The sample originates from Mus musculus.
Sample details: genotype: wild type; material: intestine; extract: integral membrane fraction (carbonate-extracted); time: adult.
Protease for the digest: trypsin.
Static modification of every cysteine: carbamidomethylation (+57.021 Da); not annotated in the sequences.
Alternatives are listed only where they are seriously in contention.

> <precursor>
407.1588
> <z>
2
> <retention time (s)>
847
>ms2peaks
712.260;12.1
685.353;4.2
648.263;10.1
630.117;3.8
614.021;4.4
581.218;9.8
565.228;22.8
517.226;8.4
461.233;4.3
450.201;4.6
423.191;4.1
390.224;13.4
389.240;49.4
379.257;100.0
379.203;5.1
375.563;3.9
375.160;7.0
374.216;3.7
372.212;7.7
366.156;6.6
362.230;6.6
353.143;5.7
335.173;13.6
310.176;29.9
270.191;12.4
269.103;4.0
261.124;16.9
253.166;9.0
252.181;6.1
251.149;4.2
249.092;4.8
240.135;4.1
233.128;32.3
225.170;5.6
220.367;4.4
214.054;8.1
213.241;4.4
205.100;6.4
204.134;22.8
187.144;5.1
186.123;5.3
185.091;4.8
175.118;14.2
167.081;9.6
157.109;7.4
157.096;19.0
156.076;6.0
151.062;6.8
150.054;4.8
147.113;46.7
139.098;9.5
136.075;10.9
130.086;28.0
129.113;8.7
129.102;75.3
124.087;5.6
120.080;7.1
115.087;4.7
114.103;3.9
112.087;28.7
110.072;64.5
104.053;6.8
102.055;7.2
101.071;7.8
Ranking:
1) TM(ox)DDMGK 0.99
Modifications: oxidation on M2; Theoretical neutral mass: 812.3044 Da; Precursor mass error: -1.7 ppm; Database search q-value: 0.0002; Protein match: Amine oxidase [flavin-containing] A (Maoa, Q64133); Residues: 130-136; Observed mass: 812.303 Da
Peak labels:
104.05: M immonium
129.10: y1-H2O
130.09: y1-NH3
147.11: y1
185.09: b2-CH4SO
186.12: y2-H2O
204.13: y2
249.09: b2
335.17: y3
375.16: precursor-CH4SO++
450.20: y4
565.23: y5
648.26: y6-CH4SO
712.26: y6